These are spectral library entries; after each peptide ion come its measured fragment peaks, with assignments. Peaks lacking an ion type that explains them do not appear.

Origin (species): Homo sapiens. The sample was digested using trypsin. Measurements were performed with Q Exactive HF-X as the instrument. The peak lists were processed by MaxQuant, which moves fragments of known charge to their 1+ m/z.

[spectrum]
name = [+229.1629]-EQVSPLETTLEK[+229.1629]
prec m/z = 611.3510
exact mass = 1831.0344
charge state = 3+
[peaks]
673.373   100 b4
505.319   82 y2
655.362   73 b4-H2O
376.276   58 y1
230.170   54 cleaved tag
618.403   41 y3
487.272   33 b2
586.341   32 b3
883.510   23 b6
183.149   21 internal PL-CO
719.453   16 y4
211.144   15 internal PL
340.187   14 internal PLE
102.055   14 imm(E)
185.092   14 internal SP
1012.554   13 b7
752.415   12 b5-H2O
820.499   11 y5
558.345   10 a3
645.378   9 a4
770.426   8 b5
359.213   8 b1
487.308   8 y2-H2O
855.516   8 a6
Confidence: 99%